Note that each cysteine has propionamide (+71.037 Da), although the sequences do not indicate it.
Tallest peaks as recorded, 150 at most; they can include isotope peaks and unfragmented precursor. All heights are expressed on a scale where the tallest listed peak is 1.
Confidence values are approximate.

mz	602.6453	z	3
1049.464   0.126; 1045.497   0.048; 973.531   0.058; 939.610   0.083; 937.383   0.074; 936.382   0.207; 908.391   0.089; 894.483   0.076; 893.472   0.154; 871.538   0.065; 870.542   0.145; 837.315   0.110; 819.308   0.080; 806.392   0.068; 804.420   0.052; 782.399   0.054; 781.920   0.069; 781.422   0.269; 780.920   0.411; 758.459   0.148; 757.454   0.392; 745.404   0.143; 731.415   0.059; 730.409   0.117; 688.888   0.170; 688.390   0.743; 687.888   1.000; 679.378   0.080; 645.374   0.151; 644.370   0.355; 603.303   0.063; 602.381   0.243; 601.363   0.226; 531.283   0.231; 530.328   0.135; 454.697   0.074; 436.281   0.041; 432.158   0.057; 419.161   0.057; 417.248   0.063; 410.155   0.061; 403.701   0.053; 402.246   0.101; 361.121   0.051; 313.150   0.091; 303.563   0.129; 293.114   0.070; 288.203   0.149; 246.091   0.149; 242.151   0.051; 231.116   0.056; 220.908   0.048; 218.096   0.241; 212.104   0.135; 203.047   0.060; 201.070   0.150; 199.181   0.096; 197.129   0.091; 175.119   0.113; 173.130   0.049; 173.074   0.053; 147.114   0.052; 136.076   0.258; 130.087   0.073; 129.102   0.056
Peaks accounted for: nothing assigned
Proposed sequence: none found
Neutral mass: 1804.914 Da

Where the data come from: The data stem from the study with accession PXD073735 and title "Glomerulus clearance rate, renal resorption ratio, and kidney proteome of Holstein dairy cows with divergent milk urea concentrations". The sample derives from Bos taurus. Recorded for this sample: strain: German Holstein; material: kidney cortex and medulla; medium: total mixed ration, 15% crude protein. Digestion protease: trypsin. What were the spectra measured on? Q Exactive HF.